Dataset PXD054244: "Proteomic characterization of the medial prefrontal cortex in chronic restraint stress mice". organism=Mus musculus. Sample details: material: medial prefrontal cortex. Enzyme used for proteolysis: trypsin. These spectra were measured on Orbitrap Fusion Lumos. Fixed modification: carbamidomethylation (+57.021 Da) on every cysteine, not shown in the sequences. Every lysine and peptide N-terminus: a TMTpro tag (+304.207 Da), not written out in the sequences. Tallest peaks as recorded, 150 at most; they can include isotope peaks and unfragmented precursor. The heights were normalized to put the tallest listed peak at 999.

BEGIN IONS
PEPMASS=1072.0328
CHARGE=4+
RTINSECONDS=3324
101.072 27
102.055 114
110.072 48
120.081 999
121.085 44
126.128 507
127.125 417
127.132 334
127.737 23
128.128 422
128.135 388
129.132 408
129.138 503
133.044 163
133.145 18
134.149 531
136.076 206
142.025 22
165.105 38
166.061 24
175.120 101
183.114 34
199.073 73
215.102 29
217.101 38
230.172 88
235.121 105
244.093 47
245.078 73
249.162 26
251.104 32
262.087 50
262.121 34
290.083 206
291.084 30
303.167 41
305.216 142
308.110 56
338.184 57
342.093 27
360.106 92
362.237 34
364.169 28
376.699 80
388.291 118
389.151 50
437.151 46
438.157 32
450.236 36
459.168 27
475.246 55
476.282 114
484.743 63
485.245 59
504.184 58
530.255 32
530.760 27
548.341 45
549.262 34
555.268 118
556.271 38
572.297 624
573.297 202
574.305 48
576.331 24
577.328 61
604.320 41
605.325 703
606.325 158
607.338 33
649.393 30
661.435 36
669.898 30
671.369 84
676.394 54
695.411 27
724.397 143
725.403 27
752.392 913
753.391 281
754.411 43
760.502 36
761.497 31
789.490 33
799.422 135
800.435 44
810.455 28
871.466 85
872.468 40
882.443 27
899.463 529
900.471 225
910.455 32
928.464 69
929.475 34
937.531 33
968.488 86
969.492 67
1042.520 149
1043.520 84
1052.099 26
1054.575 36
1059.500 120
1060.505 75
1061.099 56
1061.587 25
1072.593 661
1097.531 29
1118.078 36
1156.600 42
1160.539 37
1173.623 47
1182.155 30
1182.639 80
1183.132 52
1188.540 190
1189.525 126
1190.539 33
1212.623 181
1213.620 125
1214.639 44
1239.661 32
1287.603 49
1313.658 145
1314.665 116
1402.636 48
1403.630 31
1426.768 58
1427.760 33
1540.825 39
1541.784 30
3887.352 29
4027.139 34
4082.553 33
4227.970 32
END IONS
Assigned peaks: immonium Q at 101.072 | immonium E at 102.055 | immonium H at 110.072 | immonium F at 120.081 | immonium F isotope at 121.085 | reporter at 126.128 | reporter at 127.125 | reporter at 127.132 | reporter at 128.128 | reporter at 128.135 | reporter at 129.132 | reporter at 129.138 | immonium C(cam) at 133.044 | reporter at 133.145 | reporter at 134.149 | immonium Y at 136.076 | y(1) at 175.120 | int(VD) at 215.102 | int(PH) at 235.121 | int(NE) at 244.093 | int(DE) at 245.078 | int(CE-CO) at 262.087 | int(FN) at 262.121 | int(CE) at 290.083 | int(CE) isotope at 291.084 | tag ion at 305.216 | int(FC) at 308.110 | y(2) at 338.184 | int(DED-H2O) at 342.093 | int(DED) at 360.106 | b(1) at 362.237 | int(CEV) at 389.151 | int(FCE) at 437.151 | y(3) at 475.246 | b(2) at 476.282 | int(DK) at 548.341 | y(4)-NH3 at 555.268 | y(4)-NH3 isotope at 556.271 | y(4) at 572.297 | y(4) isotope at 573.297 | y(4) 2nd isotope at 574.305 | a(3) at 577.328 | b(3) at 605.325 | b(3) isotope at 606.325 | y(5) at 671.369 | int(DKF) at 695.411 | a(4) at 724.397 | a(4) isotope at 725.403 | b(4) at 752.392 | b(4) isotope at 753.391 | y(6) at 799.422 | a(5) at 871.466 | a(5) isotope at 872.468 | b(5)-NH3 at 882.443 | b(5) at 899.463 | b(5) isotope at 900.471 | y(7)-H2O at 910.455 | y(7) at 928.464 | y(7) isotope at 929.475 | y(8) at 1042.520 | y(8) isotope at 1043.520 | b(6) at 1059.500 | b(6) isotope at 1060.505 | a(7) at 1160.539 | y(17)-NH3^2+ at 1173.623 | y(17)^2+ at 1182.155 | b(7) at 1188.540 | y(10) at 1212.623 | y(10) isotope at 1213.620 | b(8) at 1287.603 | y(11) at 1313.658 | y(11) isotope at 1314.665 | b(9) at 1402.636 | b(9) isotope at 1403.630 | y(12) at 1426.768 | y(12) isotope at 1427.760 | y(13) at 1540.825
Proposed peptide: GNEFFCEVDEDYIQDKFNLTGLNEQVPHYR
Probability correct: 0.99
Chemical formula: C179[13C]14H284N44[15N]4O60S; Mass error: +7.0 ppm; Share of listed intensity explained: 80%; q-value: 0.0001; Residues whose order the peaks leave open: E10-I13, Q14-F17, G21-L22